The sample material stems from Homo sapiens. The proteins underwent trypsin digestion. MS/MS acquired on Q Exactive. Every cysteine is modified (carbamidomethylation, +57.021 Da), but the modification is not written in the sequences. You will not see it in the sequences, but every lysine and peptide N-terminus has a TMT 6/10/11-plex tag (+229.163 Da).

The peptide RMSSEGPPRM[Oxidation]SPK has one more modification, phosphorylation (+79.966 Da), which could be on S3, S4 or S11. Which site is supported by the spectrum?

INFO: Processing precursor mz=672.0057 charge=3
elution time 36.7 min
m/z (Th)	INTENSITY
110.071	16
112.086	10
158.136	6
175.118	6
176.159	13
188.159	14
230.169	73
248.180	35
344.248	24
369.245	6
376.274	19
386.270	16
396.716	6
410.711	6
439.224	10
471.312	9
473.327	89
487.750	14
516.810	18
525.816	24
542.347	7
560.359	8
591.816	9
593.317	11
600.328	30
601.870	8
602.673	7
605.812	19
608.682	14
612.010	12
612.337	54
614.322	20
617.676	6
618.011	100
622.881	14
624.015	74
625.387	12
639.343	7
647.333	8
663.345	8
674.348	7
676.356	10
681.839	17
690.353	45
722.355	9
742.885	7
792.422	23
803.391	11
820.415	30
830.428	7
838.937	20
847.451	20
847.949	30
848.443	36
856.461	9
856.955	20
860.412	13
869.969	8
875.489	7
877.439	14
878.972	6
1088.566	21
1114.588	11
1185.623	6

It is on S11, making the peptide RMSSEGPPRM[Oxidation]S[Phospho]PK. Checked against b9(2+) at 614.322, b5 at 820.415 and b6 at 877.439: S11 fits, no fit for S4. Supporting ion data: b9(2+) at 614.322, b5 at 820.415 and b6 at 877.439. Fit: S11, not S3.

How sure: very strong, 99%
Assigned peaks:
ion	m/z
y1	376.274
y2	473.327
b1	386.270
b5	820.415
b5(2+)	410.711
b6	877.439
b6(2+)	439.224
b7(2+)	487.750
b9(2+)	614.322
y3-98	542.347
b4-17	674.348
b5-17	803.391
b6-17	860.412
b9-17(2+)	605.812
b11-98(2+)	722.355
a5	792.422
parent-98(3+)	639.343
immonium R-17	112.086
tag ion	230.169